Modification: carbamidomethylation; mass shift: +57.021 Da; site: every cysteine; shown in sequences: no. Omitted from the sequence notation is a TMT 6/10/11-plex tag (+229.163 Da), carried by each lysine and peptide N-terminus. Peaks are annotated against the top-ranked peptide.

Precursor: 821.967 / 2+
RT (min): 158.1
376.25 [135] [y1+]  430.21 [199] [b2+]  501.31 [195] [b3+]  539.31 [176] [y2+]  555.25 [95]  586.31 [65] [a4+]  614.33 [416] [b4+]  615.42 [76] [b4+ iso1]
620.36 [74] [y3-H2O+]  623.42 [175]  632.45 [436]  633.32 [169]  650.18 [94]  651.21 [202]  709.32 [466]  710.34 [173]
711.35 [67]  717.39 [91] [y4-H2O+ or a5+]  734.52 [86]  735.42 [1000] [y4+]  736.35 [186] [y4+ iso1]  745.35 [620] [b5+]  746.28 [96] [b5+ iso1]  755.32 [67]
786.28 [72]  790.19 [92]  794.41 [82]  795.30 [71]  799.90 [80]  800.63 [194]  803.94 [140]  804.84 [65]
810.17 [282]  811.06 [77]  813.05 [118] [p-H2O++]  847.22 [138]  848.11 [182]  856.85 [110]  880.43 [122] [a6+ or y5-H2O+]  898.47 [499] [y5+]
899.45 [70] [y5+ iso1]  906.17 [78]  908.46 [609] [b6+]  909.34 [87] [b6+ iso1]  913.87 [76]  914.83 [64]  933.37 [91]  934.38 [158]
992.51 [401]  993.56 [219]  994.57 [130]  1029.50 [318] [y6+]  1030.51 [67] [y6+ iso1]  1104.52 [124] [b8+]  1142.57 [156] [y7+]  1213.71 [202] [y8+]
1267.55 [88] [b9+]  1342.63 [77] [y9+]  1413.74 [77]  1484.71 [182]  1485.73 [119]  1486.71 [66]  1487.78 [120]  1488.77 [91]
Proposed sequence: AEALMYPVYK, probability 0.99
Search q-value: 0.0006; Source protein: Stromelysin-1 (Mmp3, P28862); Organism: Mus musculus; Stretches of unproven order: P7-V8

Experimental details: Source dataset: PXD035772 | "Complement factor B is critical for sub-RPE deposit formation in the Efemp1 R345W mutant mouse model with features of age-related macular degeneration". Sampled organism(s): Mus musculus. Enzymatic digestion was performed using trypsin. Recorded with CID fragmentation (instrument: Orbitrap Fusion Lumos). MS2 resolution: low (0.5 m/z tolerance).